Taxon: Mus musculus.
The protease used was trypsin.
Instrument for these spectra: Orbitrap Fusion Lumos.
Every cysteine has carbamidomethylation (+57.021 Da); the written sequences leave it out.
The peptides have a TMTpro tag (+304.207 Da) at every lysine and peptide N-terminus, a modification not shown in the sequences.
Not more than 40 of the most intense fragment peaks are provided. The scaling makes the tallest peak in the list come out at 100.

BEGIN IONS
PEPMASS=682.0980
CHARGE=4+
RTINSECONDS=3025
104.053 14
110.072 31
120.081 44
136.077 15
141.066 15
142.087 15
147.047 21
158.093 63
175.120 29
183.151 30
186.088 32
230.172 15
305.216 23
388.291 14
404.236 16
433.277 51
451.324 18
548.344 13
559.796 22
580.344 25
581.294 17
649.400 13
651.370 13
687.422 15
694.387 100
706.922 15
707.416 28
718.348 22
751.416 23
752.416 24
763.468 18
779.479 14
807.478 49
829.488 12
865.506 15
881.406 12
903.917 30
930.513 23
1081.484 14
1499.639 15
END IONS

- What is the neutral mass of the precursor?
  2724.363 Da, i.e. (m/z − 1.00728) × 4.

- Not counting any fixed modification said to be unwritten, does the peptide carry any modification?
  Negative.

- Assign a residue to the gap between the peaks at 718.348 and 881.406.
  A gap of 163.058 fits tyrosine (Y), residue mass 163.063.

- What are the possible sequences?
  1. QFNLIPPICEQAEYHMFQR: almost certain, 99%

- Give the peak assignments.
  m/z 175.120: y_1
m/z 581.294: y_4
m/z 718.348: y_5
m/z 881.406: y_6
m/z 1081.484: y_8
m/z 433.277: b_1
m/z 580.344: b_2
m/z 694.387: b_3
m/z 807.478: b_4
m/z 158.093: y_1-NH3
m/z 779.479: a_4
m/z 104.053: imm. M
m/z 110.072: imm. H
m/z 120.081: imm. F
m/z 136.077: imm. Y
m/z 305.216: whole tag

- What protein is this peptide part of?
  Voltage-gated potassium channel subunit beta-2 (Kcnab2, P62482), residues 204 to 222.